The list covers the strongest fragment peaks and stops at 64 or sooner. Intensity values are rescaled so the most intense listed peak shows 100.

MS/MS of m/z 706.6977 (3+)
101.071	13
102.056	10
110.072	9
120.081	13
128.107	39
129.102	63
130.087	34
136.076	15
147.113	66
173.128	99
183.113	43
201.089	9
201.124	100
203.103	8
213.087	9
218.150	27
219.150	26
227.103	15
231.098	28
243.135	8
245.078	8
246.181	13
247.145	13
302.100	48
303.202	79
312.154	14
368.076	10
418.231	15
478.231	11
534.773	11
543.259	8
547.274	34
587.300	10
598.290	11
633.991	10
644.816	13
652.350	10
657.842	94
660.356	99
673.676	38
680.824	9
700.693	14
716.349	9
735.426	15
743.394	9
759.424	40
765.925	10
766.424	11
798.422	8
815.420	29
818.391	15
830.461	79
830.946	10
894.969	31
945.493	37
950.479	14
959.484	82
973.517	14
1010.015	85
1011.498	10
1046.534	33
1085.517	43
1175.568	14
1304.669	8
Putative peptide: VTEEEKVKETDAVIEDGVK
Match confidence: secure
PTMs: none
Formula: C90H152N22O36
Calculated monoisotopic mass: 2117.0740 Da
Error: -1.3 ppm
Matched intensity: 74%
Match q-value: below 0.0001
Assigned peaks:
* 201.124 = b2
* 660.356 = y6
* 173.128 = a2
* 1010.015 = y18++
* 959.484 = y17++
* 303.202 = y3
* 830.461 = y8
* 147.113 = y1
* 129.102 = y1-H2O
* 302.100 = internal EDG
* 183.113 = b2-H2O
* 759.424 = y7
* 673.676 = y18+++
* 945.493 = y9
* 130.087 = y1-NH3
* 547.274 = y5
* 1046.534 = y10
* 894.969 = y16++
* 815.420 = b7
* 231.098 = internal TE
* 418.231 = y4
* 700.693 = precursor-H2O+++
* 950.479 = y17-H2O++
* 312.154 = b3-H2O
* 1175.568 = y11
* 246.181 = y2
* 644.816 = b11++
* 766.424 = y14++ M+1
* 587.300 = b10++
* 102.056 = E immonium
* 652.350 = y12++
* 765.925 = y14++
* 213.087 = internal TE-H2O
* 716.349 = b6
* 203.103 = internal TE-CO
* 243.135 = internal IE
* 245.078 = internal ED

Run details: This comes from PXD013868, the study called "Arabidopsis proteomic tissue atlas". Sample organism: Arabidopsis thaliana. Experimental condition: strain: Columbia-0; genotype: wild type. Digestion enzyme: trypsin. Setup: Q Exactive HF, HCD.